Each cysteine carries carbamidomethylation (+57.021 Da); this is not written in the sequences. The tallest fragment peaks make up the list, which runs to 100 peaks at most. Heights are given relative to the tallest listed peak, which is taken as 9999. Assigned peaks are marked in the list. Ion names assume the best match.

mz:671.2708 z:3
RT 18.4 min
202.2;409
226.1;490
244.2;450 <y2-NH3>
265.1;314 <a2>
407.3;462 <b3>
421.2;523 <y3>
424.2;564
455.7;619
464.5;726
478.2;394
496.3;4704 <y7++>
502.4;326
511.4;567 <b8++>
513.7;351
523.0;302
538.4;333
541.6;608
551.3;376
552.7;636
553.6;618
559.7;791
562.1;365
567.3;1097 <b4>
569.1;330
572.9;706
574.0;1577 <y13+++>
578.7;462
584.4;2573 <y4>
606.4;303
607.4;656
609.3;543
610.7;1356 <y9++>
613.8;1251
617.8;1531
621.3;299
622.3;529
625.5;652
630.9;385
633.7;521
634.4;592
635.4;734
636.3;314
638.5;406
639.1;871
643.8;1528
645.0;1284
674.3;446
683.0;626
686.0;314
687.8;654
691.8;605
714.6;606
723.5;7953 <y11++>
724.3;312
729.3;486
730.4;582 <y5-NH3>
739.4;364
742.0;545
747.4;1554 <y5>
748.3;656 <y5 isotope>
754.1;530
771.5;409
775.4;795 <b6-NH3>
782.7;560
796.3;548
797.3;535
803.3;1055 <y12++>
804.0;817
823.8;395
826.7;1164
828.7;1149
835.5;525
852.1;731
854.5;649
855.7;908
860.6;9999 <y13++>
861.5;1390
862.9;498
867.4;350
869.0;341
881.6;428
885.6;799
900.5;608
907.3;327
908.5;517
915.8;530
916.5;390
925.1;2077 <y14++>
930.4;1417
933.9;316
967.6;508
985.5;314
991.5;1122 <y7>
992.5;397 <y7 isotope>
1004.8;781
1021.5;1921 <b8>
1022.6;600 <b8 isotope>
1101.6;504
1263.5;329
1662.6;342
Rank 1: YENCPKDNPM[Oxidation]YYCNK (very high)
PTMs: oxidation on M10
Elemental formula: C85H122N22O29S3
Theoretical neutral mass: 2010.7910 Da
Precursor error: -0.2 ppm
Bond coverage: 9 of 14
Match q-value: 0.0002
Protein: Attractin (ATRN, O75882)
Protein's organism: Homo sapiens

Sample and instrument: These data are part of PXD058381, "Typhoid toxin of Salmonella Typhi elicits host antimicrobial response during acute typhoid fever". Organism of origin: Homo sapiens. Conditions of this sample: material: blood plasma, immunodepleted of 14 abundant proteins. Cleavage enzyme: trypsin. For these measurements the instrument was LTQ Orbitrap Elite and fragmentation was done by CID. Fragment m/z values are accurate only to about 0.5.